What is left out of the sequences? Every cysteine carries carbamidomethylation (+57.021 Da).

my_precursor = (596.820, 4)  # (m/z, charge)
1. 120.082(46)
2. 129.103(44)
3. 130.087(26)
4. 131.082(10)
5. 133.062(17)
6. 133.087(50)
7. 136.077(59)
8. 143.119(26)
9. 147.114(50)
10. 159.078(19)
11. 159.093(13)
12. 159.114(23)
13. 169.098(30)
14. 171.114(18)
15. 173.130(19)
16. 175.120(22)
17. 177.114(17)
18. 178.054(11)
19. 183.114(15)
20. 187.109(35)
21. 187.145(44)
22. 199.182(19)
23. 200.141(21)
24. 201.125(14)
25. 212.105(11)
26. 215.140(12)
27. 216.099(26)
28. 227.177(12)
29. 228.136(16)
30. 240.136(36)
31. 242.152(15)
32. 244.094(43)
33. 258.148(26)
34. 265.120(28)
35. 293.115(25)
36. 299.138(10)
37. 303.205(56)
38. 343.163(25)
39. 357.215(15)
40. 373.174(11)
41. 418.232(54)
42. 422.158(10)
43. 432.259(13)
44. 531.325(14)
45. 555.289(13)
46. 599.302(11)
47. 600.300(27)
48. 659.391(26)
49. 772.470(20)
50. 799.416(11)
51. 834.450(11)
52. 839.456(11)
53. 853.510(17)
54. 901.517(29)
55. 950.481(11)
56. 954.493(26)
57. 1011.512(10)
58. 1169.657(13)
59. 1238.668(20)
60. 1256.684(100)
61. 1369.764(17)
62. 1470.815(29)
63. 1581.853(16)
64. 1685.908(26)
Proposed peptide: VSAVDQVSQTISLTRPFHN(+0.98)GVK
Reliability: 98%
Mods: deamidation on N19
Elemental formula: C104H170N30O34
Share of listed intensity explained: 67%
Protein match: Enhancer of mRNA-decapping protein 3 (EDC3, Q96F86)
Taxon: Homo sapiens
Order not shown by the fragments: V1-S2, D5-Q6, S8-Q9, L13-R15, P16-F17, G20-V21
Peak labels:
1. 120.082(46) <immonium F>
2. 129.103(44) <y1-H2O>
3. 130.087(26) <y1-NH3>
4. 131.082(10) <int SA-CO>
5. 133.062(17) <?>
6. 133.087(50) <?>
7. 136.077(59) <?>
8. 143.119(26) <int AV-CO>
9. 147.114(50) <y1>
10. 159.078(19) <int SA>
11. 159.093(13) <?>
12. 159.114(23) <a2>
13. 169.098(30) <b2-H2O>
14. 171.114(18) <int AV>
15. 173.130(19) <int IS-CO>
16. 175.120(22) <?>
17. 177.114(17) <?>
18. 178.054(11) <?>
19. 183.114(15) <int IS-H2O>
20. 187.109(35) <b2>
21. 187.145(44) <int TI-CO>
22. 199.182(19) <?>
23. 200.141(21) <int QV-CO>
24. 201.125(14) <int IS>
25. 212.105(11) <?>
26. 215.140(12) <int TI>
27. 216.099(26) <int SQ>
28. 227.177(12) <?>
29. 228.136(16) <int QV>
30. 240.136(36) <b3-H2O>
31. 242.152(15) <?>
32. 244.094(43) <int DQ>
33. 258.148(26) <b3>
34. 265.120(28) <?>
35. 293.115(25) <?>
36. 299.138(10) <?>
37. 303.205(56) <y3>
38. 343.163(25) <int VDQ>
39. 357.215(15) <b4>
40. 373.174(11) <int SAVD>
41. 418.232(54) <y4>
42. 422.158(10) <?>
43. 432.259(13) <?>
44. 531.325(14) <?>
45. 555.289(13) <y5>
46. 599.302(11) <?>
47. 600.300(27) <b6>
48. 659.391(26) <?>
49. 772.470(20) <?>
50. 799.416(11) <y7>
51. 834.450(11) <y15-H2O++>
52. 839.456(11) <?>
53. 853.510(17) <?>
54. 901.517(29) <?>
55. 950.481(11) <?>
56. 954.493(26) <?>
57. 1011.512(10) <?>
58. 1169.657(13) <y10>
59. 1238.668(20) <y11-H2O>
60. 1256.684(100) <y11>
61. 1369.764(17) <y12>
62. 1470.815(29) <y13>
63. 1581.853(16) <y14-NH3>
64. 1685.908(26) <y15>

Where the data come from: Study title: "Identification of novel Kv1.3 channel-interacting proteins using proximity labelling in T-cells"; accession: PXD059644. Sample source (organism): Homo sapiens. Sample conditions: strain: Jurkat clone E6-1; material: cells; medium: RPMI-1640 with 10% FBS. The sample was digested using trypsin. What were the spectra measured on? Q Exactive. Fragment peaks have been charge-reduced to 1+ wherever their charge could be determined.